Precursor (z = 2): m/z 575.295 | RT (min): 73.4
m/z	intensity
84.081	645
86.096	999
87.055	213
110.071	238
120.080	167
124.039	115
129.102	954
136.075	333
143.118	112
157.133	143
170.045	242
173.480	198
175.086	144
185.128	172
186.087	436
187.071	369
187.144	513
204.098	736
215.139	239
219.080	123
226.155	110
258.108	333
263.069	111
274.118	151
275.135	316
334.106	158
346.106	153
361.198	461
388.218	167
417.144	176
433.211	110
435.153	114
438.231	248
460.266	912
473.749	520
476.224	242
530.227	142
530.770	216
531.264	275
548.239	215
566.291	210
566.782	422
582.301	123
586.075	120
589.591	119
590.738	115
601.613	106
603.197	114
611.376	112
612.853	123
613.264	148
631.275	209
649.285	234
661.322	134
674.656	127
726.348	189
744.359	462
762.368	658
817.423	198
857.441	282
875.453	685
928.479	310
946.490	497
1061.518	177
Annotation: y2+ +NA at 204.098 | y3+ +A at 275.135 | y4+ +L at 388.218 | b2+ +TL at 215.139 | b4+ +AM[+15.9949] at 433.211 | b5+ +D at 548.239 | b6+ +T at 649.285 | b7+ +I at 762.368 | b8+ +L at 875.453 | b9+ +A at 946.490 | y2-H2O+ at 186.087 | y2-NH3+ at 187.071 | y3-NH3+ at 258.108 | b5-H2O+ at 530.227 | b6-H2O+ at 631.275 | b7-H2O+ at 744.359 | b8-H2O+ at 857.441 | b9-H2O+ at 928.479 | a2+ at 187.144 | precursor-H2O++ at 566.291 | precursor-NH3++ at 566.782 | internal-LA-CO at 157.133 | internal-LA at 185.128 | internal-AM[+15.9949] at 219.080 | internal-M[+15.9949]D at 263.069 | internal-AM[+15.9949]D at 334.106 | internal-AM[+15.9949]DT at 435.153 | L/I immonium at 86.096 | N immonium at 87.055
Top candidate: TLAM[+15.9949]DTILANA
Confidence in the match: 0.99
Formula: C48H84N12O18S; Matched intensity: 53%; Bonds covered: 7 of 10; Neutral mass: 1148.575 Da

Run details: The sample was taken from Homo sapiens. Sample conditions: run type: fraction series; strain: SK-N-MC expressing HLA-A*02:01; material: cells; health: Ewing sarcoma; treatment: interferon gamma; dose: 100 IU/mL; time: 24 h; extract: HLA class I peptides (bb7.2 immunoprecipitation); fraction: 8. Digestion enzyme: none used. Peptides were fragmented with HCD and the spectra were recorded on Orbitrap Fusion.